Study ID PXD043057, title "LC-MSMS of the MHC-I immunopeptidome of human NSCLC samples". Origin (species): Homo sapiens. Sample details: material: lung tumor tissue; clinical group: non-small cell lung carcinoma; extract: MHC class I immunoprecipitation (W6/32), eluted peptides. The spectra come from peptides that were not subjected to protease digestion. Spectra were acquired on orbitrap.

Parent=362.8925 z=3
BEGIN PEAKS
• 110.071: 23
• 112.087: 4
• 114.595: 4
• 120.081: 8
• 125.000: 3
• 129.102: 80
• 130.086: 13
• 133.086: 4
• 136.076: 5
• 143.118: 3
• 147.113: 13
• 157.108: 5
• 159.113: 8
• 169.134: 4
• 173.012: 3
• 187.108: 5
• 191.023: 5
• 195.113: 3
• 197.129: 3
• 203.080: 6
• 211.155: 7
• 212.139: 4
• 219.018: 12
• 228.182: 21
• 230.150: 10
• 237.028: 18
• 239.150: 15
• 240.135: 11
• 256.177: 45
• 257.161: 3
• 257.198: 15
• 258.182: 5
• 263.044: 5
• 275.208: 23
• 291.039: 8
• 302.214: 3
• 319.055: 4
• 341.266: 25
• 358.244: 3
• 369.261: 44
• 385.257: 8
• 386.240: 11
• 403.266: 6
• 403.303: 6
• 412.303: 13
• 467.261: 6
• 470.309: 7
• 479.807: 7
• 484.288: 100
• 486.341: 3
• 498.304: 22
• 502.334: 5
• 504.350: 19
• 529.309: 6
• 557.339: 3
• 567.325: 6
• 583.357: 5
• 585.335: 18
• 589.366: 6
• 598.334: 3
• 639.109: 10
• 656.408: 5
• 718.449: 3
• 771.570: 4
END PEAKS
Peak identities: 112.087: R-17 immonium | 120.081: b2-17^2 | 129.102: y1-18 | 130.086: y1-17 | 147.113: y1 | 228.182: a2 | 239.150: b2-17 | 256.177: b2 | 257.198: y2-18 | 258.182: y2-17 | 275.208: y2 | 341.266: a3 | 369.261: b3 | 385.257: y3-18 | 386.240: y3-17 | 403.266: y3 | 470.309: a4 | 498.304: b4 | 502.334: y4 | 557.339: a5 | 567.325: b5-18 | 585.335: b5 | 589.366: y5
Putative peptide: RVLESVQKK
Confidence: 99%
Elemental formula: C47H87N15O14; Calculated mass: 1085.6557 Da; Error: -0.0 ppm; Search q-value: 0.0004; Source protein: Paired amphipathic helix protein Sin3b (SIN3B, O75182); Residues: 506-514; Organism: Homo sapiens; Precursor neutral mass: 1085.656 Da
Looks chimeric with: RVLDVTKKK/3 at m/z 362.90, with 403.303: y3 | 484.288: b4 | 504.350: y4 | 583.357: b5 | 718.449: y6